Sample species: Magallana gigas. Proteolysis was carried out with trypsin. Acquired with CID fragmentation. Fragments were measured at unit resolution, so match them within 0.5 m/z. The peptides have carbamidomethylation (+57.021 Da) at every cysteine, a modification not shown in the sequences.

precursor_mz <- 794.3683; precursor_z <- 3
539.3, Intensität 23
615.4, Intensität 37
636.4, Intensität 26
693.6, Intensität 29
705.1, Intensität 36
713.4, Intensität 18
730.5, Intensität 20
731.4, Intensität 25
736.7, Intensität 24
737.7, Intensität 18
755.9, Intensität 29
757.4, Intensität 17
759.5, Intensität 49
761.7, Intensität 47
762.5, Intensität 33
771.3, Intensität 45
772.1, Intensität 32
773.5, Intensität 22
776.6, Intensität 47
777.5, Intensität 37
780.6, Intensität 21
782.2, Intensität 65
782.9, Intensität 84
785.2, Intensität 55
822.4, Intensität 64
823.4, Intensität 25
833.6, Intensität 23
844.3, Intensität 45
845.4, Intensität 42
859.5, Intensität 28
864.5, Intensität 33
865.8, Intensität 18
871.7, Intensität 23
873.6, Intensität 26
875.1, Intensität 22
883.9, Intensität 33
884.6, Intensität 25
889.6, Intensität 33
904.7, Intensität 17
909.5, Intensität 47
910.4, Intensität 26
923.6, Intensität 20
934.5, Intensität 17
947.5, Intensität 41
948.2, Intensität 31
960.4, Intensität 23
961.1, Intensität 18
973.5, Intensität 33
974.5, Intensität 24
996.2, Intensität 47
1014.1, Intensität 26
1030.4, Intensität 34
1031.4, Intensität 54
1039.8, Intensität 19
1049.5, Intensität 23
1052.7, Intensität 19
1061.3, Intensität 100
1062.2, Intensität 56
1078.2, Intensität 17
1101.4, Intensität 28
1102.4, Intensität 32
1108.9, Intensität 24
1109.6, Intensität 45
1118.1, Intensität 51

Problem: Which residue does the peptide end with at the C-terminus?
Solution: K (lysine).

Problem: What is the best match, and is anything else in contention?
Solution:
1) IIQFLDENPGEESSWCESIK | almost certain

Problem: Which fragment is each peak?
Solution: y5 636.4, y6 822.4, y7 909.5, y12 2+ 705.1, y13 2+ 761.7, y15 2+ 883.9, y17 2+ 1014.1, y18 2+ 1078.2, b5 615.4, b6 730.5, b7 859.5, b8 973.5, b12 2+ 693.6, b14 2+ 780.6, b15 2+ 873.6, b19 2+ 1118.1, b6-NH3 713.4, y6 iso1 823.4, y7 iso1 910.4, b8 iso1 974.5

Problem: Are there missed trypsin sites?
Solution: None were missed.

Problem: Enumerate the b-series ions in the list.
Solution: b5, b6, b7, b8, b12, b14, b15 and b19.